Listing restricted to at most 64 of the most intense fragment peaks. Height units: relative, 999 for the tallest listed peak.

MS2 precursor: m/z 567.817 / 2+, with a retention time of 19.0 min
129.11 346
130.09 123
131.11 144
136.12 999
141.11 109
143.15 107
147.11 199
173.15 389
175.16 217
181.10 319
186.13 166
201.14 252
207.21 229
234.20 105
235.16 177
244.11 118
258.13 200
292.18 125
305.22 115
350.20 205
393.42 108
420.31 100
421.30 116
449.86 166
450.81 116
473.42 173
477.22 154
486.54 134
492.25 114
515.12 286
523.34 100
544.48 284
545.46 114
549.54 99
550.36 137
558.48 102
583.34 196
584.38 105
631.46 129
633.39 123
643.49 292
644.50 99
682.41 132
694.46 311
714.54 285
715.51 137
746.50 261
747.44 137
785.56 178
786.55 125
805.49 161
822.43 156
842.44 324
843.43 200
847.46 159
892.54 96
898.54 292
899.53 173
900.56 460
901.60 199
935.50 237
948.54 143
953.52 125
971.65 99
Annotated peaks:
mz,ion
175.16,y1 +R
473.42,y4 +GIK
544.48,y5 +A
643.49,y6 +V
714.54,y7 +A
785.56,y8 +A
393.42,y8^2
900.56,y9 +D
971.65,y10 +A
486.54,y10^2
235.16,b2 +YA
350.20,b3 +D
421.30,b4 +A
492.25,b5 +A
207.21,a2
545.46,y5+i
644.50,y6+i
715.51,y7+i
901.60,y9+i
Leading candidate: YADAAVAGIKR, almost certain
Calculated mass: 1133.6193 Da | Source protein: Cytosol aminopeptidase domain-containing protein (A0A913X1F1) | Species: Exaiptasia diaphana | Observed mass: 1133.619 Da | Order not fixed by the main ion series: G8-K10

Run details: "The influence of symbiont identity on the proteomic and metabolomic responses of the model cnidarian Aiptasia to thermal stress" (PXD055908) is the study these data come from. Sample: Exaiptasia diaphana. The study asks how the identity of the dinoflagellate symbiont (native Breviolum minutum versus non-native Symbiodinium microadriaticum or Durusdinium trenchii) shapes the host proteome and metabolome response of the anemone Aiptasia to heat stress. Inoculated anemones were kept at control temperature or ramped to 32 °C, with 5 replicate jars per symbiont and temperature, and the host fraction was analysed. Digestion was done with trypsin. Data were collected with HCD fragmentation on Orbitrap Fusion Lumos. Fragment tolerance: 0.5 m/z.